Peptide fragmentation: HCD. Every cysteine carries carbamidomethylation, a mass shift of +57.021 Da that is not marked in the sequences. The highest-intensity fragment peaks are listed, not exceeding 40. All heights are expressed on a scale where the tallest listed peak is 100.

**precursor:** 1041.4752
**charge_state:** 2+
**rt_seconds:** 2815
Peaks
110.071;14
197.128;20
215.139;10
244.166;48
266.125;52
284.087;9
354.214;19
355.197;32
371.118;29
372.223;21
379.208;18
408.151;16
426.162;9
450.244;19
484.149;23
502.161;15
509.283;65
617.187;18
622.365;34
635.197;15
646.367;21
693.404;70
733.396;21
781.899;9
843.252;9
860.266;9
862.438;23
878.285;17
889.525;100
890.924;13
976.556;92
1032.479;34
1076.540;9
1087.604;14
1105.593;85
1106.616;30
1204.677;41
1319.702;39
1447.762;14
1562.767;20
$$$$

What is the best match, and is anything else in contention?
EGDSMDQDVESPVAIHQPK (0.99)

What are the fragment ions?
244.166 -> y2; 372.223 -> y3; 509.283 -> y4; 622.365 -> y5; 693.404 -> y6; 889.525 -> y8; 976.556 -> y9; 1105.593 -> y10; 1204.677 -> y11; 1319.702 -> y12; 1447.762 -> y13; 1562.767 -> y14; 781.899 -> y14++; 890.924 -> y16++; 635.197 -> b6; 878.285 -> b8; 354.214 -> y3-H2O; 355.197 -> y3-NH3; 1087.604 -> y10-H2O; 284.087 -> b3-H2O; 371.118 -> b4-H2O; 502.161 -> b5-H2O; 617.187 -> b6-H2O; 860.266 -> b8-H2O; 1032.479 -> precursor-H2O++; 197.128 -> internal PV; 266.125 -> internal HQ; 379.208 -> internal IHQ; 450.244 -> internal AIHQ; 646.367 -> internal PVAIHQ; 110.071 -> Imm-H

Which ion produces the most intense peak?
Assignment for m/z 889.525: y8, i.e. the last 8 residues (PVAIHQPK), charge 1+.

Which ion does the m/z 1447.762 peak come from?
You are looking at y13 at m/z 1447.762, which corresponds to the last 13 residues (QDVESPVAIHQPK), charge 1+.

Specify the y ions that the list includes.
y2, y3, y4, y5, y6, y8, y9, y10, y11, y12, y13, y14 and y16.